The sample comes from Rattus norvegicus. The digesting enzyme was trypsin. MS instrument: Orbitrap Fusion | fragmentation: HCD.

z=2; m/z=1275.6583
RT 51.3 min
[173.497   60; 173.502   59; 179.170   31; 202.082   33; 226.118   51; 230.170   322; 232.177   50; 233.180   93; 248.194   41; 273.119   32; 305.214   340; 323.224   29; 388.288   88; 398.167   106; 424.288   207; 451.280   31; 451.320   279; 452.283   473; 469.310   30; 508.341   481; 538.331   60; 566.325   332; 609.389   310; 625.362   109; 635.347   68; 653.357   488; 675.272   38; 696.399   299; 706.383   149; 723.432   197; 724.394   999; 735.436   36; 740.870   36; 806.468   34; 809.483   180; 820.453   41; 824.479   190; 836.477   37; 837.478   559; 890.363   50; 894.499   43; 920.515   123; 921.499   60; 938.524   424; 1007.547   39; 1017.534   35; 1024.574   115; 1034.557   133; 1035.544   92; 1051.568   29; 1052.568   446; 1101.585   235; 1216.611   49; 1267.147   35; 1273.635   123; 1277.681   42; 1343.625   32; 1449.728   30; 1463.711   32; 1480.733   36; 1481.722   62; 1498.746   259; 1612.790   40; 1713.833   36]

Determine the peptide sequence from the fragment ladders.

A precursor at m/z 1275.6583 with charge 2+ means a neutral mass of 2549.302 Da.

y series, read from the C-terminus, beginning at water plus a proton (19.018):
y1 451.320: +432.302 = K(+304.21)
y2 508.341: +57.021 = G
y3 609.389: +101.048 = T
y4 723.432: +114.043 = N
y5 824.479: +101.047 = T
y7 1101.585: +277.106 = maybe N + Y; order not shown
y8 1216.611: +115.026 = D
y9 1273.635: +57.024 = G
y11 1498.746: +225.111 = maybe P + Q; order not shown
y13 1713.833: +215.087 = maybe N + T, or Q + S; order not shown
Delta (MH+ - last y): 836.48 = a gap of unknown composition

The b ions, taken from the N-terminus, build up from a proton (1.007):
b1 452.283: +451.276 = F with the terminal +304.21
b2 566.325: +114.042 = N
b3 653.357: +87.032 = S
b4 724.394: +71.037 = A
b5 837.478: +113.084 = L/I
b6 938.524: +101.046 = T
b7 1052.568: +114.044 = N
b9 1277.681: +225.113 = maybe P + Q; order not shown
b11 1449.728: +172.047 = maybe D + G; order not shown
b12 1612.790: +163.062 = Y

b 1612.790 plus y 824.479 differs from the neutral mass plus two protons by 114.05 = N

Result: [TMTpro]-FNSALTN[gap 225.113]GDYNTNTGK[TMTpro], incomplete where a mass is shown. L stands for leucine or isoleucine, which have the same mass.

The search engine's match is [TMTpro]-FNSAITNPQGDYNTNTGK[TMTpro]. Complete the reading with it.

225.113 = PQ (calculated 225.111)
Whole peptide: calculated 2549.301 Da, measured 2549.302.

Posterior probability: 99%
Assigned peaks: 202.082 (internal-NS), 226.118 (internal-PQ), 273.119 (internal-NSA), 305.214 (tag ion), 398.167 (internal-PQGD), 424.288 (a1), 451.320 (y1), 452.283 (b1), 508.341 (y2), 538.331 (a2), 566.325 (b2), 609.389 (y3), 625.362 (a3), 635.347 (b3-H2O), 653.357 (b3), 675.272 (internal-PQGDYN), 696.399 (a4), 706.383 (b4-H2O), 723.432 (y4), 724.394 (b4), 740.870 (y11-H2O^2), 806.468 (y5-H2O), 809.483 (a5), 820.453 (b5-NH3), 824.479 (y5), 837.478 (b5), 920.515 (b6-H2O), 921.499 (b6-NH3), 938.524 (b6), 1024.574 (a7), 1034.557 (b7-H2O), 1035.544 (b7-NH3), 1052.568 (b7), 1101.585 (y7), 1216.611 (y8), 1267.147 (prec-NH3^2), 1273.635 (y9), 1277.681 (b9), 1449.728 (b11), 1480.733 (y11-H2O), 1481.722 (y11-NH3), 1498.746 (y11), 1612.790 (b12), 1713.833 (y13)